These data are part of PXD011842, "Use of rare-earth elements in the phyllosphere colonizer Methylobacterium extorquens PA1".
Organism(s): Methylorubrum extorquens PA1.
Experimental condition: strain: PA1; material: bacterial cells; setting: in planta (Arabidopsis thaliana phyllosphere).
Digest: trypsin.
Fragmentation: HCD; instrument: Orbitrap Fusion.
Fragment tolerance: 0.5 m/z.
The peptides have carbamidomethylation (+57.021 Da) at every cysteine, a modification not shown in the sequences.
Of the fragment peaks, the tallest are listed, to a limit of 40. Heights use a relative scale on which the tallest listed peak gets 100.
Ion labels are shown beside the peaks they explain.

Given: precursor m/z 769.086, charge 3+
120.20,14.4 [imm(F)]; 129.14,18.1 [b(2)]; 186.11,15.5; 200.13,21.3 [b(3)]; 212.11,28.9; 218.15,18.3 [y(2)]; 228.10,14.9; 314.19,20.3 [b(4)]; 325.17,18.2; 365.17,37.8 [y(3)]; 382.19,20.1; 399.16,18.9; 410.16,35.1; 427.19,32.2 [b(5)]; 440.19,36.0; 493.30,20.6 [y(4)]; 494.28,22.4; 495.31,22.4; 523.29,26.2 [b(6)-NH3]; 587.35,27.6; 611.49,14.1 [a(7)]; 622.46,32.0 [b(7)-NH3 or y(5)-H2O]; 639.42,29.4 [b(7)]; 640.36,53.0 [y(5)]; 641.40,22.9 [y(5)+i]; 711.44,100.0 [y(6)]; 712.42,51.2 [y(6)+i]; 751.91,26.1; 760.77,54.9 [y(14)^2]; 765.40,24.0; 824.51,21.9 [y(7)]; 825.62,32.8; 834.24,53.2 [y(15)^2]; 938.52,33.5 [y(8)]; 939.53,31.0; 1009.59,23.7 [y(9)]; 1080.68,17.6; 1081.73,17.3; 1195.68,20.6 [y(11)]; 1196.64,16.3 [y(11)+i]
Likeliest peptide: GAANILVFPNLDAANIAFQFAK
Probability correct: 0.99
Modified residues: none; Chemical formula: C108H165N27O29; Calculated monoisotopic mass: 2304.2267 Da; Cleavages seen: 15 of 21; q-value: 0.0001; Observed mass: 2304.236 Da; Stretches of unproven order: G1-A2, L6-V7, P9-L11, D12-A13, A21-K22